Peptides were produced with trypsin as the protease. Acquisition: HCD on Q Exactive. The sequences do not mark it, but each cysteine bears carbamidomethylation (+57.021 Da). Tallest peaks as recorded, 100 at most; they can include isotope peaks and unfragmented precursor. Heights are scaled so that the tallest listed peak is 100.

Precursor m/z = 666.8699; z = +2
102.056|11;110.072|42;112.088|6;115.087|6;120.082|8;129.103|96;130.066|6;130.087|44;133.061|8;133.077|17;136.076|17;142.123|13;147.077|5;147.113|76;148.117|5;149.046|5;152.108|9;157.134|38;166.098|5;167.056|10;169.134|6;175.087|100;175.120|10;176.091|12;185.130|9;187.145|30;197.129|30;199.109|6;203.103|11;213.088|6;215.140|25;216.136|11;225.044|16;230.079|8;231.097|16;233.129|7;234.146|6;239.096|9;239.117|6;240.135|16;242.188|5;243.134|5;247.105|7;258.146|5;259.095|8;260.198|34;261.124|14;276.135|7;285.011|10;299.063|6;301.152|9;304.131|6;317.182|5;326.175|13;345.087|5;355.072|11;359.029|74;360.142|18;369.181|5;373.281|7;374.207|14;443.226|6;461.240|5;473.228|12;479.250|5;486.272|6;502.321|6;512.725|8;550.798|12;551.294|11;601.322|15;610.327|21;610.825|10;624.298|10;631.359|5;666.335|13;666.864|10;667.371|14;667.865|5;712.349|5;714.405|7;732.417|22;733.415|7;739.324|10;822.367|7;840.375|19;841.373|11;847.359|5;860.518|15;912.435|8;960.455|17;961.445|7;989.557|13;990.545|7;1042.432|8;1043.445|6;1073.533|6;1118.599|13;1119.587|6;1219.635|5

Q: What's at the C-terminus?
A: Residue: lysine (K).

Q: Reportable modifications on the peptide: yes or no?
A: Modifications to report: none.

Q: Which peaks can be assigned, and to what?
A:
147.113  y_1 +K
260.198  y_2 +L
373.281  y_3 +I
502.321  y_4 +E
732.417  y_6 +TE
860.518  y_7 +K
989.557  y_8 +E
1118.599  y_9 +E
1219.635  y_10 +T
610.327  y_10^2
215.140  b_2 +LT
473.228  b_4 +EE
601.322  b_5 +K
960.455  b_8 +TEE
1073.533  b_9 +I
129.103  y_1-H2O
130.087  y_1-NH3
242.188  y_2-H2O
714.405  y_6-H2O
486.272  y_8-H2O^2
550.798  y_9-H2O^2
197.129  b_2-H2O
326.175  b_3-H2O
187.145  a_2
360.142  int(TEE)
102.056  Imm-E
148.117  y_1 isotope
610.825  y_10^2 isotope
733.415  y_6 isotope

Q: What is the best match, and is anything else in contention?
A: LTEEKTEEILK
How sure: 99%
Next best: none

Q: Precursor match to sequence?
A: Error +5.1 ppm vs. calculated m/z 666.8665.